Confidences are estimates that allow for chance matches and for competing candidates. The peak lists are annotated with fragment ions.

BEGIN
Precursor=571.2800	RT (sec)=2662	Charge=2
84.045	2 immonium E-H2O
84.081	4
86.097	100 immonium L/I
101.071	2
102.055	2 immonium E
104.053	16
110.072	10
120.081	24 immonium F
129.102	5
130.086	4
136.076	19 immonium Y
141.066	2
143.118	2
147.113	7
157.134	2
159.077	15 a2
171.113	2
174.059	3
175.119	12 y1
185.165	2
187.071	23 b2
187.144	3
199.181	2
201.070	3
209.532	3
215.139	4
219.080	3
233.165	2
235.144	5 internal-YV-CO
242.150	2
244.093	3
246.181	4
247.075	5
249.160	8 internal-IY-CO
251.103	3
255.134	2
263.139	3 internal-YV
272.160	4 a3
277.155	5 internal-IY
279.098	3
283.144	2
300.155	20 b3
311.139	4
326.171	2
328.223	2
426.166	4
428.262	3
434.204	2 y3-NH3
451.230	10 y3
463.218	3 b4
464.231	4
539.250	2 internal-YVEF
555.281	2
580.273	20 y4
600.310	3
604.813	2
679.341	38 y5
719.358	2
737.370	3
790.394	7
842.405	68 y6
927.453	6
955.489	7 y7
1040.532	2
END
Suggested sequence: DAIYVEFER
ID confidence: almost certain
Mods: none
Elemental formula: C52H76N12O17
Monoisotopic mass: 1140.5451 Da
Precursor error: +0.3 ppm
Share of listed intensity explained: 72%
Protein match: GTPase Der (der, Q0K966)
Position in protein: 226-234
Organism: Cupriavidus necator
Neutral mass: 1140.545 Da

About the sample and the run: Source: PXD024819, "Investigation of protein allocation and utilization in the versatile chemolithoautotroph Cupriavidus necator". Sampled organism(s): Cupriavidus necator H16. Proteins were subjected to digestion with trypsin. The mass spectrometer used was Q Exactive HF, with HCD as the fragmentation method.